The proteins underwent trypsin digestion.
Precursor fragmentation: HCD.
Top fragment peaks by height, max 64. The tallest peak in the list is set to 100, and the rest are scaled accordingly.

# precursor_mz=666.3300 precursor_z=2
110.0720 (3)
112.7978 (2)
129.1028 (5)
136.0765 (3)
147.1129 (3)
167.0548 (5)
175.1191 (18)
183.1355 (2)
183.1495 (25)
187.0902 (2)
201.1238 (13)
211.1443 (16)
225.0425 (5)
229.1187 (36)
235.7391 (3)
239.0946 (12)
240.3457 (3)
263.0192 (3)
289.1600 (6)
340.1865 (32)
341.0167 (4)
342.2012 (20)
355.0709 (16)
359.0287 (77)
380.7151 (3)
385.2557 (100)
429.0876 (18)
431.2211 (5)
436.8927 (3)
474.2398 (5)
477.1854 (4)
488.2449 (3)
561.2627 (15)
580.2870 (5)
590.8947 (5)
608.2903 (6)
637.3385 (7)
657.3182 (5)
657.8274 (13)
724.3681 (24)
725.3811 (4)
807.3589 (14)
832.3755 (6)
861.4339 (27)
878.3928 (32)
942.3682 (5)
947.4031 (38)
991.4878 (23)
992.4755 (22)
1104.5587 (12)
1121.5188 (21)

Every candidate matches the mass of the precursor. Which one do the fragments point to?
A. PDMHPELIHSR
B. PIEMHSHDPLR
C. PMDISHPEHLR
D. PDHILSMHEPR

B fits best. How many b and y ions match? 1 for A, 14 for B, 1 for C and 1 for D.

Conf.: secure, 99%
Annotated peaks: 175.1191 -> y1; 385.2557 -> y3; 637.3385 -> y5; 724.3681 -> y6; 861.4339 -> y7; 431.2211 -> y7²⁺; 992.4755 -> y8; 1121.5188 -> y9; 561.2627 -> y9²⁺; 211.1443 -> b2; 340.1865 -> b3; 608.2903 -> b5; 832.3755 -> b7; 947.4031 -> b8; 183.1495 -> a2; 657.3182 -> precursor-H2O²⁺; 477.1854 -> int. HSHD; 110.0720 -> Imm-H